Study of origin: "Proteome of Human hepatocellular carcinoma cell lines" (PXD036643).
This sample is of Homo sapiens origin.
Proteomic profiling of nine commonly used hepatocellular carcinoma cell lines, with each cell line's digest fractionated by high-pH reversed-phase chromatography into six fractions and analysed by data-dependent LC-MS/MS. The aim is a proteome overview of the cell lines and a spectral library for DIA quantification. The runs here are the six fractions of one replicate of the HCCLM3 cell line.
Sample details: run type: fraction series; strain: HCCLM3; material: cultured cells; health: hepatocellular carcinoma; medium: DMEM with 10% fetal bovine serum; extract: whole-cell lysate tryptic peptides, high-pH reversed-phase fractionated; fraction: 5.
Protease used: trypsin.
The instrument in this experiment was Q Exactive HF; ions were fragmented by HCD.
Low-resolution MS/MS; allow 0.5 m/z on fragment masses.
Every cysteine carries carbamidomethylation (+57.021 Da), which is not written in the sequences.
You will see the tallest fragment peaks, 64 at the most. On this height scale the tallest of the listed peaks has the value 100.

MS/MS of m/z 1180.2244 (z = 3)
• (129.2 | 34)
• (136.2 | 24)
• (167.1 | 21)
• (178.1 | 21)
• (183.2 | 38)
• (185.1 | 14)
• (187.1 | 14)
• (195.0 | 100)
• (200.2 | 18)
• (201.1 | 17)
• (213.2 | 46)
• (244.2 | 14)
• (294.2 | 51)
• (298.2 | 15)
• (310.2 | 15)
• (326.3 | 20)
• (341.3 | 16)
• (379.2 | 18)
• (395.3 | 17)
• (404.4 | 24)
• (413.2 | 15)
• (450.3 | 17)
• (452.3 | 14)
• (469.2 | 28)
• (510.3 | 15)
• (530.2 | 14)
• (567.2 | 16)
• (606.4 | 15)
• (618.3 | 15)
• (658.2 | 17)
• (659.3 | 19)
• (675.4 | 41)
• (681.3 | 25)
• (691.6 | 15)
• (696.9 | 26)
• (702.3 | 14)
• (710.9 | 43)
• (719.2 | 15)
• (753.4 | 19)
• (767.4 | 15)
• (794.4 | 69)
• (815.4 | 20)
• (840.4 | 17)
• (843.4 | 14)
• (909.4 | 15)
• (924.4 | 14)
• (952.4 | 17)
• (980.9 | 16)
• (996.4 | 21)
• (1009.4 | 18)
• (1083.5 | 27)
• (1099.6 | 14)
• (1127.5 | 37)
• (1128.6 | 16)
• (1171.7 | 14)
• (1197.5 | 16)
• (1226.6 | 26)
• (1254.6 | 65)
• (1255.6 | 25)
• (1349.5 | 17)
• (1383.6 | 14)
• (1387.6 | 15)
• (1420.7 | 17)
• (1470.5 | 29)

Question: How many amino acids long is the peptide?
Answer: 32 amino acid residues.

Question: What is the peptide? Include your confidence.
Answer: GHVTWSFHGPENAIPIPDLSEGNSSDINYQTR
Chance of being right: 99%

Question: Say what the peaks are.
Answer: 136.2 -> Y immonium, 167.1 -> a2, 195.0 -> b2, 294.2 -> b3, 341.3 -> y5^2, 395.3 -> b4, 567.2 -> y4, 618.3 -> b11^2, 675.4 -> b12^2, 681.3 -> y5, 710.9 -> b13^2, 767.4 -> b14^2, 794.4 -> y6, 815.4 -> b7, 909.4 -> y7, 952.4 -> b8, 996.4 -> y8, 1009.4 -> b9, 1083.5 -> y9, 1171.7 -> b22^2, 1197.5 -> y10, 1254.6 -> y11, 1255.6 -> y11 13C, 1349.5 -> b12, 1383.6 -> y12, 1420.7 -> b13 or b27-H2O^2, 1470.5 -> y13

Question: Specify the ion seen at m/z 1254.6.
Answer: m/z 1254.6 is due to y11, that is, the last 11 residues (GNSSDINYQTR), charge 1+.